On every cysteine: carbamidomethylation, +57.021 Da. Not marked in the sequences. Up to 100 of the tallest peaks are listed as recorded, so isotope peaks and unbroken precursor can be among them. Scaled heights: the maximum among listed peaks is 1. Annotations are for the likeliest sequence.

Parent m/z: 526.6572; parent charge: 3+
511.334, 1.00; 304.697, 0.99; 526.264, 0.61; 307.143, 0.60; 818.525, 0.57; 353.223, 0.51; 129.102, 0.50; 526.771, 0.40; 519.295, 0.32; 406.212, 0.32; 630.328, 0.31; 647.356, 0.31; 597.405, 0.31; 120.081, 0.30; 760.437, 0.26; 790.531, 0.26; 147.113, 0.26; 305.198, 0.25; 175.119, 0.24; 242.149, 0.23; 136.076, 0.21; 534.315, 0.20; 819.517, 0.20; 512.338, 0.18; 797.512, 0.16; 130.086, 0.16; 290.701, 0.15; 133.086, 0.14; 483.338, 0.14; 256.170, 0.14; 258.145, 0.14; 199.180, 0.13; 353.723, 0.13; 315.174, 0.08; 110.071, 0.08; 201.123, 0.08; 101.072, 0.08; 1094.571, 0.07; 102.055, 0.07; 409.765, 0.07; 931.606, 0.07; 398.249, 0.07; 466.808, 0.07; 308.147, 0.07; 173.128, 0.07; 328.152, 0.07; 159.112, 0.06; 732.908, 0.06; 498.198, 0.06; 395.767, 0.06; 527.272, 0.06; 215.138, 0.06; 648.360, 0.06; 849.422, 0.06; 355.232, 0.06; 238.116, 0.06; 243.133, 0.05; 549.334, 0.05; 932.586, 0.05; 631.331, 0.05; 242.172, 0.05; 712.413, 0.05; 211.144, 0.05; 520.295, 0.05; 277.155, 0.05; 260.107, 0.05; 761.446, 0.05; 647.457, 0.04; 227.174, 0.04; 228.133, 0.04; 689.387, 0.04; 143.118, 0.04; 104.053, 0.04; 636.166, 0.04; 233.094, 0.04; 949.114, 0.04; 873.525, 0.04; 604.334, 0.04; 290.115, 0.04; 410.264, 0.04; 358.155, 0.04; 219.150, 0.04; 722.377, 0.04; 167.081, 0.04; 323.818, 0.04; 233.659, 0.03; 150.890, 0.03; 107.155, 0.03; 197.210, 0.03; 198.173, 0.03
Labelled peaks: y1 at 147.113; y2 at 307.143; y3 at 406.212; y4 at 519.295; y5 at 647.356; y6 at 760.437; y7 at 873.525; y9^2 at 534.315; b3 at 398.249; b4 at 511.334; b4^2 at 256.170; b5^2 at 304.697; b6^2 at 353.223; b7 at 818.525; b7^2 at 409.765; b8 at 931.606; y1-H2O at 129.102; y1-NH3 at 130.086; y2-NH3 at 290.115; y5-NH3 at 630.328; a1 at 101.072; a4 at 483.338; a7 at 790.531; int. LL-CO at 199.180; int. LP at 211.144; int. LL at 227.174; int. LQ at 242.149; int. VC at 260.107; int. LLQ at 355.232; b5^2 13C at 305.198; y2 13C at 308.147; b6^2 13C at 353.723; b7^2 13C at 410.264; b4 13C at 512.338; y4 13C at 520.295; y5-NH3 13C at 631.331; y5 13C at 648.360; y6 13C at 761.446
Possible sequences:
  QRLLPPLLQIVCK, probability 99%
Molecular formula: C72H128N20O17S
Monoisotopic mass: 1576.9487 Da
Bonds covered: 10 of 12
Protein match: Importin-4 (IPO4, Q8TEX9)
Protein positions: 389-401
Taxon: Homo sapiens

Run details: The sample under study is from Homo sapiens. Experimental condition: material: ejaculated spermatozoa. Digestion: trypsin. Fragment ions were generated by HCD.